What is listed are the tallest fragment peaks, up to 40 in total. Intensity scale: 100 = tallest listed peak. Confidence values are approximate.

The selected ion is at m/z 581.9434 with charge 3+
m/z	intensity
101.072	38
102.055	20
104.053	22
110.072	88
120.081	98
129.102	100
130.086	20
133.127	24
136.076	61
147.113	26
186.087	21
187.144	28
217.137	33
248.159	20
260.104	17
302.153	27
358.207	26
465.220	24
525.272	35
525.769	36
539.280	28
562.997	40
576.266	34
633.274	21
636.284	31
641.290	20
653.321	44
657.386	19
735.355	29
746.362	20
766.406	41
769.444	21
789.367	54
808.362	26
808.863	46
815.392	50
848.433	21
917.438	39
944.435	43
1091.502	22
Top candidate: KMQQHFEFEYQTK, almost certain
Molecular formula: C79H114N20O23S | Mass error: -0.2 ppm | Share of listed intensity explained: 60% | Source protein: Asparagine synthetase [glutamine-hydrolyzing] (ASNS, P08243) | Protein's organism: Homo sapiens | Neutral mass: 1742.808 Da | Stretches of unproven order: M2-H5, F8-E9, Y10-Q11
Peak assignments: 147.113 (y1 +K), 248.159 (y2 +T), 539.280 (y4 +YQ), 815.392 (y6 +FE), 944.435 (y7 +E), 1091.502 (y8 +F), 808.362 (y12^2), 653.321 (b5), 465.220 (b7^2 +FE), 129.102 (y1-H2O), 130.086 (y1-NH3), 358.207 (y3-H2O), 576.266 (p-NH3^3), 260.104 (MQ internal), 101.072 (Q immonium), 102.055 (E immonium), 104.053 (M immonium), 110.072 (H immonium), 120.081 (F immonium), 136.076 (Y immonium), 808.863 (y12^2 iso1)

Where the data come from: Sampled organism(s): Homo sapiens. Recorded for this sample: strain: HCT116; material: cells; medium: SILAC RPMI 1640 with dialysed fetal bovine serum; method: triple SILAC, Q Exactive DDA Top12 proteome. The protein sample was treated with trypsin for digestion. Ion dissociation was performed by HCD.